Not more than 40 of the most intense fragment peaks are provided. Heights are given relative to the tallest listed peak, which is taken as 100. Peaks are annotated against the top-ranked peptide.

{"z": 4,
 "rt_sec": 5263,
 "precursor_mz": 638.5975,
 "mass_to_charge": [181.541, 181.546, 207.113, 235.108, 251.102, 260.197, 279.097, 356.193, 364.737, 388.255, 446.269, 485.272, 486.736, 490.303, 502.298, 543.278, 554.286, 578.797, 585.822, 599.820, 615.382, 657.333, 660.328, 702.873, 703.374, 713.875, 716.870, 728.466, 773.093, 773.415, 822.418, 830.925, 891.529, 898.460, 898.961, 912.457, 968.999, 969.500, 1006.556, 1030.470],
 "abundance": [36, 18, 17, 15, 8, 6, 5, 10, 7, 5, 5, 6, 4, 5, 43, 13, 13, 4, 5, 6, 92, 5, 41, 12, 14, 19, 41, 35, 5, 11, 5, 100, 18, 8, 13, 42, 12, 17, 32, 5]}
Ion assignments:
b16 2+: 830.925
y5: 615.382
y4: 502.298
b17 2+: 912.457
b13 2+: 660.328
b14 2+: 716.870
y6: 728.466
y8: 1006.556
y7: 891.529
a2: 207.113
b18 2+ M+1: 969.500
b2: 235.108
b16 3+: 554.286
b18 2+: 968.999
b15 2+: 773.415
int(LNQ): 356.193
int(DY-CO): 251.102
y6 2+: 364.737
y2: 260.197
y4-NH3: 485.272
y7 2+: 446.269
y21 3+: 773.093
int(DY): 279.097
b16-NH3 2+: 822.418
y3: 388.255
Top hit: YALGLIHANHGGDIIDYLLNQLK
Confidence: very likely
Modifications: none | Molecular formula: C117H183N31O33 | Matched intensity: 78% | Bonds covered: 10 of 22 | Source protein: 26S proteasome non-ATPase regulatory subunit 1 (PSMD1, Q99460) | Residues: 444-466 | Organism: Homo sapiens | Stretches of unproven order: Y1-A2, L3-D13, L22-K23

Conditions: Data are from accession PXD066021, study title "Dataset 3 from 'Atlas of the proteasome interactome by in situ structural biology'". The sample derives from Homo sapiens. Proteasomes in HCT116 cells with a biotin-tagged RPN11 subunit were crosslinked in situ with SDA and UV light. Crosslinked proteasomes were pulled down and analysed by crosslinking mass spectrometry to map interactions. Crosslinked peptides were enriched by size-exclusion and strong cation exchange fractionation. The sample: strain: HCT116; material: cells; genotype: RPN11 biotin-TEV tagged knock-in; treatment: in situ SDA UV crosslinking. Protease: trypsin. MS/MS acquired on Orbitrap Eclipse.